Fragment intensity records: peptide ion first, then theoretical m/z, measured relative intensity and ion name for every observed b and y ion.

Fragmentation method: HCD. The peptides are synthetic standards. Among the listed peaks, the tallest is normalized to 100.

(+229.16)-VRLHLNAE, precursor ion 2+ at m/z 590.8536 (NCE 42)
148.060 -- 10 [y_1]
219.098 -- 15 [y_2]
329.239 -- 11 [b_1]
333.140 -- 4 [y_3]
368.245 -- 72 [b_4^2+]
424.787 -- 38 [b_5^2+]
481.809 -- 100 [b_6^2+]
485.340 -- 21 [b_2]
517.327 -- 9 [b_7^2+]
583.283 -- 9 [y_5]
598.424 -- 10 [b_3]
696.367 -- 3 [y_6]
735.483 -- 27 [b_4]
852.469 -- 6 [y_7]
962.610 -- 4 [b_6]

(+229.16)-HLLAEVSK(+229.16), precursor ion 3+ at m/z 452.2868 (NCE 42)
184.118 -- 7 [b_1^2+]
240.660 -- 9 [b_2^2+]
297.202 -- 11 [b_3^2+]
332.721 -- 5 [b_4^2+]
367.229 -- 100 [b_1]
376.276 -- 30 [y_1]
463.308 -- 84 [y_2]
480.313 -- 81 [b_2]
562.376 -- 21 [y_3]
593.397 -- 24 [b_3]
664.434 -- 14 [b_4]
691.419 -- 9 [y_4]
762.456 -- 7 [y_5]
793.477 -- 6 [b_5]

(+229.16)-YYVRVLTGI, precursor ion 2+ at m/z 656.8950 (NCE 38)
132.102 -- 33 [y_1]
189.123 -- 44 [y_2]
290.171 -- 44 [y_3]
393.234 -- 78 [b_1]
406.237 -- 100 [b_4^2+]
455.771 -- 22 [b_5^2+]
512.313 -- 33 [b_6^2+]
556.297 -- 89 [b_2]
562.837 -- 22 [b_7^2+]
591.348 -- 33 [b_8^2+]
655.365 -- 44 [b_3]
658.425 -- 11 [y_6]
757.493 -- 11 [y_7]
920.556 -- 44 [y_8]

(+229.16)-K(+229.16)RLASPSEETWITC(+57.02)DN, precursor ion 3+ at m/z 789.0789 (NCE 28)
133.061 -- 7 [y_1]
248.088 -- 10 [y_2]
294.218 -- 1 [b_1^2+]
408.118 -- 26 [y_3]
507.845 -- 3 [b_5^2+]
509.166 -- 25 [y_4]
599.887 -- 3 [b_7^2+]
622.250 -- 5 [y_5]
664.409 -- 8 [b_8^2+]
728.930 -- 24 [b_9^2+]
779.454 -- 68 [b_10^2+]
872.493 -- 100 [b_11^2+]
929.035 -- 87 [b_12^2+]
979.559 -- 38 [b_13^2+]
1059.575 -- 5 [b_14^2+]
1117.088 -- 5 [b_15^2+]

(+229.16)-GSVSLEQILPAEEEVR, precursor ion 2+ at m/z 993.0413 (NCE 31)
175.119 -- 25 [y_1]
274.187 -- 50 [y_2]
473.292 -- 25 [b_3]
532.273 -- 25 [y_4]
560.324 -- 25 [b_4]
673.408 -- 25 [b_5]
802.451 -- 50 [b_6]
829.405 -- 100 [y_7]
930.509 -- 50 [b_7]
942.489 -- 50 [y_8]
1043.593 -- 75 [b_8]
1156.677 -- 100 [b_9]
1183.632 -- 25 [y_10]
1312.674 -- 25 [y_11]

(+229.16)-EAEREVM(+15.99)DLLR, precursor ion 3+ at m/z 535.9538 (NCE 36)
175.119 -- 95 [y_1]
288.203 -- 12 [y_2]
332.178 -- 2 [y_5^2+]
358.200 -- 34 [b_4^2+]
359.213 -- 17 [b_1]
401.287 -- 100 [y_3]
422.722 -- 15 [b_5^2+]
430.250 -- 22 [b_2]
472.256 -- 10 [b_6^2+]
516.314 -- 24 [y_4]
524.284 -- 10 [y_8^2+]
545.774 -- 5 [b_7^2+]
559.292 -- 39 [b_3]
603.287 -- 80 [b_8^2+]
624.324 -- 10 [y_10^2+]
659.829 -- 22 [b_9^2+]
663.349 -- 12 [y_5]
716.371 -- 12 [b_10^2+]

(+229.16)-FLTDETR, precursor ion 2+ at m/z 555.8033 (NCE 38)
175.119 -- 76 [y_1]
276.167 -- 100 [y_2]
377.239 -- 31 [b_1]
405.209 -- 47 [y_3]
490.323 -- 21 [b_2]
520.236 -- 4 [y_4]
591.370 -- 12 [b_3]
621.284 -- 7 [y_5]
706.397 -- 70 [b_4]
734.368 -- 12 [y_6]
835.440 -- 32 [b_5]
936.488 -- 18 [b_6]

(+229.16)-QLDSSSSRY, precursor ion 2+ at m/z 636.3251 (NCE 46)
182.081 -- 18 [y_1]
338.182 -- 6 [y_2]
358.229 -- 91 [b_1]
425.214 -- 8 [y_3]
471.313 -- 26 [b_2]
512.246 -- 7 [y_4]
586.340 -- 100 [b_3]
599.278 -- 7 [y_5]
673.372 -- 34 [b_4]
686.310 -- 68 [y_6]
760.404 -- 27 [b_5]
801.337 -- 12 [y_7]
847.436 -- 8 [b_6]
934.468 -- 14 [b_7]

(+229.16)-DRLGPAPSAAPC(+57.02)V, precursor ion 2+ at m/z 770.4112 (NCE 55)
118.086 -- 13 [y_1]
278.117 -- 100 [y_2]
345.197 -- 93 [b_1]
375.170 -- 13 [y_3]
420.250 -- 10 [b_6^2+]
468.777 -- 7 [b_7^2+]
501.298 -- 24 [b_2]
512.293 -- 6 [b_8^2+]
614.382 -- 4 [b_3]
671.404 -- 6 [b_4]
768.457 -- 6 [b_5]
839.494 -- 6 [b_6]

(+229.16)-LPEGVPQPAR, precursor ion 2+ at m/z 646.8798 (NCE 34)
175.119 -- 16 [y_1]
343.209 -- 7 [y_3]
343.254 -- 100 [b_1]
475.756 -- 4 [y_9^2+]
568.320 -- 16 [y_5]
569.350 -- 10 [b_3]
626.371 -- 9 [b_4]
667.389 -- 2 [y_6]
724.410 -- 20 [y_7]
725.440 -- 26 [b_5]
853.453 -- 3 [y_8]
950.505 -- 97 [y_9]

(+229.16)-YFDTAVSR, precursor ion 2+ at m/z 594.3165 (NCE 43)
175.119 -- 99 [y_1]
262.151 -- 16 [y_2]
361.219 -- 6 [y_3]
393.234 -- 35 [b_1]
432.257 -- 13 [y_4]
533.304 -- 100 [y_5]
540.302 -- 20 [b_2]
648.331 -- 9 [y_6]
655.329 -- 100 [b_3]
756.377 -- 63 [b_4]
795.400 -- 18 [y_7]
827.414 -- 52 [b_5]
926.482 -- 5 [b_6]

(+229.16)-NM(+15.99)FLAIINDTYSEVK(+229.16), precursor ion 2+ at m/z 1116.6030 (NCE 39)
344.213 -- 47 [b_1]
376.276 -- 100 [y_1]
475.344 -- 49 [y_2]
491.249 -- 15 [b_2]
604.387 -- 20 [y_3]
638.317 -- 18 [b_3]
691.419 -- 33 [y_4]
741.406 -- 4 [y_11^2+]
751.401 -- 19 [b_4]
822.438 -- 24 [b_5]
854.482 -- 18 [y_5]
935.522 -- 14 [b_6]
955.530 -- 31 [y_6]
1048.606 -- 5 [b_7]
1070.557 -- 10 [y_7]
1184.600 -- 19 [y_8]
1277.676 -- 2 [b_9]
1297.684 -- 17 [y_9]
1410.768 -- 6 [y_10]
1481.805 -- 7 [y_11]